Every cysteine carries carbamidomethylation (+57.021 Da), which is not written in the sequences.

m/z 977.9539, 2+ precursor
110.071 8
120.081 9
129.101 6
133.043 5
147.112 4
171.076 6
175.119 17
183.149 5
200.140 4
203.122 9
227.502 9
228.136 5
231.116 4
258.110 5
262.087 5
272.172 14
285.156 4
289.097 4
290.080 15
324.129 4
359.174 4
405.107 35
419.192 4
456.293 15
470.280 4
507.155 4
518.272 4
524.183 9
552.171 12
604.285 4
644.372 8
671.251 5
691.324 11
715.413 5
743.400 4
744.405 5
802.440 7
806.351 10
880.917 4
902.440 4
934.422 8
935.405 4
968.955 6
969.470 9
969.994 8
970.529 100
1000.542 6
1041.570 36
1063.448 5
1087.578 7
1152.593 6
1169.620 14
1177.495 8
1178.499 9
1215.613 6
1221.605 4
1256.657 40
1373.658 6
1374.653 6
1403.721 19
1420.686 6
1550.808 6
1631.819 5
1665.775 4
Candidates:
1. CEDFFSQAPASASTPALR (firm)
Modifications: only the fixed ones | Calculated mass: 1953.8891 Da | Precursor error: +2.1 ppm | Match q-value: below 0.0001 | Organism: Bos taurus | Neutral mass: 1953.893 Da
Assignments: 175.119 = y1 +R, 456.293 = y4 +PAL, 644.372 = y6 +ST, 715.413 = y7 +A, 802.440 = y8 +S, 970.529 = y10 +PA, 1041.570 = y11 +A, 1169.620 = y12 +Q, 1256.657 = y13 +S, 1403.721 = y14 +F, 1550.808 = y15 +F, 290.080 = b2 +CE, 405.107 = b3 +D, 552.171 = b4 +F, 1152.593 = y12-NH3, 133.043 = a1, 262.087 = a2, 524.183 = a4, 968.955 = precursor-H2O(2+), 120.081 = immonium F

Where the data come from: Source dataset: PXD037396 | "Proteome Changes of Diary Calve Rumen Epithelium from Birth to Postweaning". The analysed material came from Bos taurus. Rumen epithelium ground in liquid nitrogen, lysed in urea buffer, reduced, alkylated, acetone precipitated, trypsin digested and C18 desalted. Label-free nanoLC-MS/MS on a C18 column with a Q Exactive HF, data-dependent top-40 HCD. Sample details: strain: Holstein; material: rumen epithelium. The proteins were cleaved with trypsin. Spectra were acquired by HCD fragmentation; the instrument was Q Exactive HF.